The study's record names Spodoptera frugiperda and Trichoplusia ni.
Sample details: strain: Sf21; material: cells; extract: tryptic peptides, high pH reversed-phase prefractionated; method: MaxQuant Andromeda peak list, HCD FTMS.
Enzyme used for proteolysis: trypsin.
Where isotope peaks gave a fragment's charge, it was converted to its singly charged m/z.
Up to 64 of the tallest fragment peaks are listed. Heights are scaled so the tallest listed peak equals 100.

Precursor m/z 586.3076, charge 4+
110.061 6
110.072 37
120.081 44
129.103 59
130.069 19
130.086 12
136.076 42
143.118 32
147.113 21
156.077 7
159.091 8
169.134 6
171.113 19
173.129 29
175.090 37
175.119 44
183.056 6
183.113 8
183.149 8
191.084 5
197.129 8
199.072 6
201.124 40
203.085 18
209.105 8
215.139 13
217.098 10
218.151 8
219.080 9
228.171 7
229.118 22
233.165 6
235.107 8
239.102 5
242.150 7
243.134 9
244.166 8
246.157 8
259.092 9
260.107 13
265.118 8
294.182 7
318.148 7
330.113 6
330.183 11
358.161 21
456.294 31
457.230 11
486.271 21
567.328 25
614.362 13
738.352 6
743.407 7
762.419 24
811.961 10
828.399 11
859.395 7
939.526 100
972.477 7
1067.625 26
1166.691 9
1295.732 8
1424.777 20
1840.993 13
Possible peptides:
- MAGLESMVVEEVKPVEKPVDR	99%
PTMs: none | Precursor error: -0.4 ppm | Explained intensity: 39% | Order taken from the database: M1-A2, L4-E5, S6-M7, P14-V15, P18-D20
Labelled peaks: a2+ 175.09; y1+ 175.12; b2+ 203.09; int AGL 242.15; b3+ 260.11; int SMV 318.15; int MVV 330.18; int VEE 358.16; int VVEE 457.23; y4+ 486.27; y5+ 614.36; y6+ 743.41; y13++ 762.42; y14++ 811.96; y8+ 939.53; y9+ 1067.63; y10+ 1166.69; y11+ 1295.73; y12+ 1424.78; y16+ 1840.99